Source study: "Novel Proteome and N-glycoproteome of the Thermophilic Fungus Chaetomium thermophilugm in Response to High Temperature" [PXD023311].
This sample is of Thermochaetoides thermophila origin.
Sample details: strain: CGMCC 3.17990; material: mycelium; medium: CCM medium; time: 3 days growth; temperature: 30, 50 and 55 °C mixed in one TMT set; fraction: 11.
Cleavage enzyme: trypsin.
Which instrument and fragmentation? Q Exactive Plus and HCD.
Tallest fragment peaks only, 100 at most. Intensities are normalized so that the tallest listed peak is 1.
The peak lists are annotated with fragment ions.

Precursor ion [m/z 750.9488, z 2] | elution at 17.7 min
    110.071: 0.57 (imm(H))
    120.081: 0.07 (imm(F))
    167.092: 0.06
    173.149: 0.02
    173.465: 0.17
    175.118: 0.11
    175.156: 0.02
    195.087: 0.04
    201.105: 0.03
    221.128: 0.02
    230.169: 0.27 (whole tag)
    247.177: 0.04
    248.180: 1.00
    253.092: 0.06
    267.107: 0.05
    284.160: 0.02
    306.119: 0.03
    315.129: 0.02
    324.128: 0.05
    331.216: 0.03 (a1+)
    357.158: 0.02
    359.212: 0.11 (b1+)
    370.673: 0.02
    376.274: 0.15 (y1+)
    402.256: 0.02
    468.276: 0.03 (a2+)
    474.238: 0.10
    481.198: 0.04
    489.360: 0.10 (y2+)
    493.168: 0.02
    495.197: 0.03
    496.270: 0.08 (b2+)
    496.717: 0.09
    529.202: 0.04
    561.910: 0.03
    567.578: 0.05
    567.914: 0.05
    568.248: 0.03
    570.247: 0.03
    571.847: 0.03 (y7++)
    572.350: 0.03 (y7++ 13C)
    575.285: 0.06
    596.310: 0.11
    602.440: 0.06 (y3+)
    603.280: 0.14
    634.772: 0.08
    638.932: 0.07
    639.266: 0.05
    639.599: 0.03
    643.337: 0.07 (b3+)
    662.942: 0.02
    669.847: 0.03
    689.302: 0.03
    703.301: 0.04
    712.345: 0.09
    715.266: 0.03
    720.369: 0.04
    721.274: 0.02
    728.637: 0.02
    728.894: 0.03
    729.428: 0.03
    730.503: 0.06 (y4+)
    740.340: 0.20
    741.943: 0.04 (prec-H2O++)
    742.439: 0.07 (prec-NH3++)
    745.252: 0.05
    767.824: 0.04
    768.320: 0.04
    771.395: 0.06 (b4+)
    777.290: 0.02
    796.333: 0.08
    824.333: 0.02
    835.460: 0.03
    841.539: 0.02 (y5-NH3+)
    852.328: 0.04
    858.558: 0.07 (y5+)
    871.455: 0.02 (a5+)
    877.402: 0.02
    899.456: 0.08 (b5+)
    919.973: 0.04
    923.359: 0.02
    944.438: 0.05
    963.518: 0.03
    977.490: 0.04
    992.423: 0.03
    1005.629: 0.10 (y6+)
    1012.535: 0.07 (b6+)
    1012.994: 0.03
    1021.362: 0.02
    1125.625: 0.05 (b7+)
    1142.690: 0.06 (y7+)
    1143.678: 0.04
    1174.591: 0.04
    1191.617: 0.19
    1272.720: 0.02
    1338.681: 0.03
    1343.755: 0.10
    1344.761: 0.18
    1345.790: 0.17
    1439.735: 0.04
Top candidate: (tmt)-EHFQQILK(tmt) (confidence 0.99)
Theoretical neutral mass: 1499.8866 Da
Bonds covered: 7 of 7
Protein match: Modin (CTHT_0021150, G0S8B5)
Taxon: Chaetomium thermophilum
Measured neutral mass: 1499.883 Da
Residues whose order the peaks leave open: none